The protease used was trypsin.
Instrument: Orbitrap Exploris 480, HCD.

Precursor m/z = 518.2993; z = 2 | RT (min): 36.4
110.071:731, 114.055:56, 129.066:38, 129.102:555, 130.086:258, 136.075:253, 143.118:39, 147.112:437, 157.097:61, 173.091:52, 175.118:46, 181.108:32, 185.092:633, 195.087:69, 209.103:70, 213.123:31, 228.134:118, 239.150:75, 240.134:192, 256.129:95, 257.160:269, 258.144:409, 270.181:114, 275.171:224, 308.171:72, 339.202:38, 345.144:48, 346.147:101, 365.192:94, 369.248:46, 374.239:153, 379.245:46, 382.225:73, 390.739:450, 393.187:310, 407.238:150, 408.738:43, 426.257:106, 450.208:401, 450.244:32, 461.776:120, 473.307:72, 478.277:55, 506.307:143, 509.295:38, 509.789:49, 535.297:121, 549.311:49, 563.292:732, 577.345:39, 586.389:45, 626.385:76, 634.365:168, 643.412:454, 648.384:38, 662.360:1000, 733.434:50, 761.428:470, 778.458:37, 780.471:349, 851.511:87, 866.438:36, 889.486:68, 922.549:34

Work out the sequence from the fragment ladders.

Precursor neutral mass is 1034.584 Da (m/z 518.2993, charge state 2+).

We read the y series from the C-terminus, starting from water plus a proton (19.018):
y1 147.112: +128.094 = K
y2 275.171: +128.059 = Q
y3 374.239: +99.068 = V
y4 473.307: +99.068 = V
y5 586.389: +113.082 = L/I
y6 643.412: +57.023 = G
y7 780.471: +137.059 = H
y8 851.511: +71.040 = A
y9 922.549: +71.038 = A
From the final y ion to the whole peptide (MH+): 113.04 = A with the terminal +42.01

b series (read from the N-terminus; start 1.007, a proton):
b1 114.055: +113.048 = A with the terminal +42.01
b2 185.092: +71.037 = A
b3 256.129: +71.037 = A
b4 393.187: +137.058 = H
b5 450.208: +57.021 = G
b6 563.292: +113.084 = L/I
b7 662.360: +99.068 = V
b8 761.428: +99.068 = V
b9 889.486: +128.058 = Q
Subtract the last b ion from the whole peptide (MH+, less water): 128.09 = K

The match is [+42.0106]-AAAHGLVVQK (calculated mass 1034.587 Da). The steps do not tell L from I, so the letters chosen there are not shown by the ladders.

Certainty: 99%
Peak assignments: 662.360: b7, 563.292: b6, 110.071: Imm-H, 185.092: b2, 129.102: y1-H2O, 761.428: b8, 643.412: y6, 390.739: y7^2, 147.112: y1, 258.144: y2-NH3, 450.208: b5, 780.471: y7, 393.187: b4, 257.160: y2-H2O, 130.086: y1-NH3, 275.171: y2, 634.365: a7, 374.239: y3, 407.238: int HGLV, 535.297: a6, 461.776: y9^2, 228.134: a3, 270.181: int GLV, 426.257: y8^2, 256.129: b3, 365.192: a4, 851.511: y8, 626.385: y6-NH3, 382.225: y7-NH3^2, 308.171: int HGL, 473.307: y4, 209.103: int AH, 195.087: int HG, 889.486: b9, 157.097: a2, 114.055: b1, 733.434: a8, 509.789: precursor-NH3^2, 369.248: int GLVV, 586.389: y5, 509.295: precursor-H2O^2, 922.549: y9, 181.108: int AH-CO